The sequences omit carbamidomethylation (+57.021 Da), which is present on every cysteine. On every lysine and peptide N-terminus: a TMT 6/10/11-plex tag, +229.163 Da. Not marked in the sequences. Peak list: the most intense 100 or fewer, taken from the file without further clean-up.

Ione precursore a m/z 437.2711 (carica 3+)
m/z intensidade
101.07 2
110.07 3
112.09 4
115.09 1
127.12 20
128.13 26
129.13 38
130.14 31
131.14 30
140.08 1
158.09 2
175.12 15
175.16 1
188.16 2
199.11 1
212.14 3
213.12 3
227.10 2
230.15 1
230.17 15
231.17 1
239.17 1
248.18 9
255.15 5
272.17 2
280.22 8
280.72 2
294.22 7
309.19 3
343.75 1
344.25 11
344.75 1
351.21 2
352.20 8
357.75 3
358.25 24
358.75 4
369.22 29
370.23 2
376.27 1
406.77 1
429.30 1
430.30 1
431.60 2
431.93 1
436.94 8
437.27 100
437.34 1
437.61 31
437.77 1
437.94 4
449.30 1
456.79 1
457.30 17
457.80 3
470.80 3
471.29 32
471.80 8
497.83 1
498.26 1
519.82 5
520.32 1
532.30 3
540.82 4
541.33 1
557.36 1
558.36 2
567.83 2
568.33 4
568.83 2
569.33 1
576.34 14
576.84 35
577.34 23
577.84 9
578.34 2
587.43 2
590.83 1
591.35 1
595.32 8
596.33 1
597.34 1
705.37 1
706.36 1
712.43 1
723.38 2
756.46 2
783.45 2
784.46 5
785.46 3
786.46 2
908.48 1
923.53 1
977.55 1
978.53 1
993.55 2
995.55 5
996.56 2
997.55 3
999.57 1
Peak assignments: 175.12 (y1 +R); 272.17 (y2 +P); 369.22 (y3 +P); 498.26 (y4 +E); 595.32 (y5 +P); 723.38 (y6 +Q); 587.43 (b1 +K); 294.22 (b1++); 358.25 (b2++ +Q); 406.77 (b3++ +P); 471.29 (b4++ +E); 519.82 (b5++ +P); 158.09 (y1-NH3); 255.15 (y2-NH3); 351.21 (y3-H2O); 352.20 (y3-NH3); 705.37 (y6-H2O); 706.36 (y6-NH3); 431.60 (precursor-NH3+++); 437.27 (precursor+++); 199.11 (int PE-CO); 227.10 (int PE); 101.07 (imm Q); 112.09 (imm R-NH3); 230.17 (whole tag); 127.12 (reporter ion); 128.13 (reporter ion); 129.13 (reporter ion); 130.14 (reporter ion); 131.14 (reporter ion); 231.17 (whole tag iso1); 358.75 (b2++ iso1); 370.23 (y3 iso1); 431.93 (precursor-NH3+++ iso1); 437.61 (precursor+++ iso1); 437.94 (precursor+++ iso2); 471.80 (b4++ iso1); 520.32 (b5++ iso1); 596.33 (y5 iso1)
Top candidate: KQPEPPR (99%)
Modifications: only the fixed ones
Elemental formula: C53[13C]8H102N14[15N]2O15
Precursor mass error: -0.4 ppm
Matched intensity: 67%
Protein match: Nucleolar MIF4G domain-containing protein 1 (NOM1, A0A8V1A366)
Protein positions: 163-169
Neutral mass: 1308.791 Da

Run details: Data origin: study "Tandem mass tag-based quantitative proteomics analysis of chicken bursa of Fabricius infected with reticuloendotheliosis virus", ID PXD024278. The sample originates from Gallus gallus. Sample conditions: strain: specific-pathogen-free chicken; material: bursa of Fabricius; fraction: 5. Proteins were cut into peptides with trypsin. Data were collected with HCD fragmentation on Q Exactive Plus.